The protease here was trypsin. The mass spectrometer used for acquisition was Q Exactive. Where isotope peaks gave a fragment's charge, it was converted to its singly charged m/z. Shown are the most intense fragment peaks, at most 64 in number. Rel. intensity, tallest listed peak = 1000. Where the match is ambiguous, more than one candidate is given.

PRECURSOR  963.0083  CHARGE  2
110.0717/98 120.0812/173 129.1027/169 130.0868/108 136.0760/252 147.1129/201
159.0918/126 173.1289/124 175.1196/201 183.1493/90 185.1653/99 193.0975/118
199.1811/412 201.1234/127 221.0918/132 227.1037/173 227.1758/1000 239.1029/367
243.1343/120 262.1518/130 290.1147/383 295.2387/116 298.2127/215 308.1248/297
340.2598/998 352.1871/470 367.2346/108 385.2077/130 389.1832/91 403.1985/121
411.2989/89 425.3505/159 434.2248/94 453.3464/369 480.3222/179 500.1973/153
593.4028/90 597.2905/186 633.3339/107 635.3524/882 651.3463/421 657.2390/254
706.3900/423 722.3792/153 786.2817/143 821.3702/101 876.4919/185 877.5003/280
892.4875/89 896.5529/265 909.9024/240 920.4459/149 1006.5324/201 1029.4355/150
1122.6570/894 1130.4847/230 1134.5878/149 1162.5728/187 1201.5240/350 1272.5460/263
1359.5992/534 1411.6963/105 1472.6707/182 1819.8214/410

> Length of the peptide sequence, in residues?
Its length is 18 residues.

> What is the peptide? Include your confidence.
LLLLLSAATDTSEYSEAK (confidence 99%)

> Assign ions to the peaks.
129.10	y1-H2O
130.09	y1-NH3
136.08	immonium Y
147.11	y1
199.18	a2
201.12	y2-NH3
227.18	b2
340.26	b3
425.35	a4
434.22	y4
453.35	b4
597.29	y5
1029.44	y9
1130.48	y10
1201.52	y11
1272.55	y12
1359.60	y13
1472.67	y14

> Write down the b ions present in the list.
b2, b3 and b4.

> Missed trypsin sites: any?
Missed sites: 0.

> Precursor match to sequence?
The calculated value is m/z 963.0093, and the resulting error is -1.1 ppm.

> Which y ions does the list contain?
y1, y4, y5, y9, y10, y11, y12, y13 and y14.